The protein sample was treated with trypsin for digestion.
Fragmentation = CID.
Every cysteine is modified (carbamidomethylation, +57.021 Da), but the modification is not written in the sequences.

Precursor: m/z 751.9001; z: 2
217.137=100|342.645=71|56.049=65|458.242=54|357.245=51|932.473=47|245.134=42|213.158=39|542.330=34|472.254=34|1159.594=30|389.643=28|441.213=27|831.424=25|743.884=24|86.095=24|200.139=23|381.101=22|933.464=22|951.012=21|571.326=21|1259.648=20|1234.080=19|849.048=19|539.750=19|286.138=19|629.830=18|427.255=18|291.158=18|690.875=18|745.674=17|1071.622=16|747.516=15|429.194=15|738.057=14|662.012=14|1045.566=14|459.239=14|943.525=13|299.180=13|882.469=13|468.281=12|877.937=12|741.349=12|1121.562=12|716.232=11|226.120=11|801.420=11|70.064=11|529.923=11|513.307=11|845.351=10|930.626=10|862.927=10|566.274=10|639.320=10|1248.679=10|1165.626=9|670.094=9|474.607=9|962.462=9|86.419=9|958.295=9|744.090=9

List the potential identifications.
MIVNIMCVGQPLK
Estimated confidence: 99%

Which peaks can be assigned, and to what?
[(357.25, "y3 +PLK"), (542.33, "y5 +GQ"), (801.42, "y7 +CV"), (932.47, "y8 +M"), (1045.57, "y9 +I"), (1159.59, "y10 +N"), (629.83, "y11(2+) +V"), (245.13, "b2 +MI"), (458.24, "b4 +VN"), (571.33, "b5 +I"), (468.28, "y4-NH3"), (441.21, "b4-NH3"), (217.14, "a2"), (70.06, "imm P"), (86.10, "imm L/I")]

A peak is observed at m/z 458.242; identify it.
Peak m/z 458.242 -> b4: the first 4 residues (MIVN), charge 1+.

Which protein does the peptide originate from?
Peptidase S1 domain-containing protein (LOC100051500, F7DGL8), residues 176 to 188.

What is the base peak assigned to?
The ion observed at m/z 217.137 is a2. It represents the first 2 residues (MI), charge 1+, minus CO.